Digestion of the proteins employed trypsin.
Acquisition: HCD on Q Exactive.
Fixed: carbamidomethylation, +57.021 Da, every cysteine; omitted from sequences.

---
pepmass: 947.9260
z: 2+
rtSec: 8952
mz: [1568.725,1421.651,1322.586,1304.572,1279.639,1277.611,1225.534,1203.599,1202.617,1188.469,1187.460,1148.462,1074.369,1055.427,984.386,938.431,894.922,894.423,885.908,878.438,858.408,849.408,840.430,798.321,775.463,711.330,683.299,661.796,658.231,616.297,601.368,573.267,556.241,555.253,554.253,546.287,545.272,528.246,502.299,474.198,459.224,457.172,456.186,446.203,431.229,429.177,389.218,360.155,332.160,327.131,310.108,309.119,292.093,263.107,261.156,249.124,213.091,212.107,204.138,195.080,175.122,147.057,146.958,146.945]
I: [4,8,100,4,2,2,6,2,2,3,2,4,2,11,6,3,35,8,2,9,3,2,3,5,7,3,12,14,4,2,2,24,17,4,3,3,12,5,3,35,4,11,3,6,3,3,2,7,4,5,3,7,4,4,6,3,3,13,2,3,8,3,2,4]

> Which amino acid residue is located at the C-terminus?
R, that is, arginine.

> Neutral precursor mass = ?
The calculation (m/z − 1.00728) × 2 returns 1893.837 Da.

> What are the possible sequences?
#1 NPDFVPGIAGEN(deam)ETYDR | very high

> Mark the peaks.
- 1322.586: y12
- 474.198: b4
- 573.267: b5
- 556.241: b5-17
- 661.796: y12^2+
- 212.107: b2
- 545.272: a5
- 683.299: y5
- 457.172: b4-17
- 1055.427: y9
- 1421.651: y13
- 175.122: y1
- 309.119: b3-18
- 360.155: int PDF
- 984.386: y8
- 1225.534: y11
- 446.203: a4
- 327.131: b3
- 798.321: y6
- 459.224: int PDFV
- 555.253: b5-18
- 1304.572: y12-18
- 1568.725: y14
- 554.253: y4
- 456.186: b4-18
- 711.330: y13^2+
- 840.430: b8

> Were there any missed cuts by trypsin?
No missed cleavages.

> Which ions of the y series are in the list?
y1, y4, y5, y6, y8, y9, y11, y12, y13 and y14.

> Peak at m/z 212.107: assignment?
m/z 212.107, ion b2, the first 2 residues (NP), charge 1+.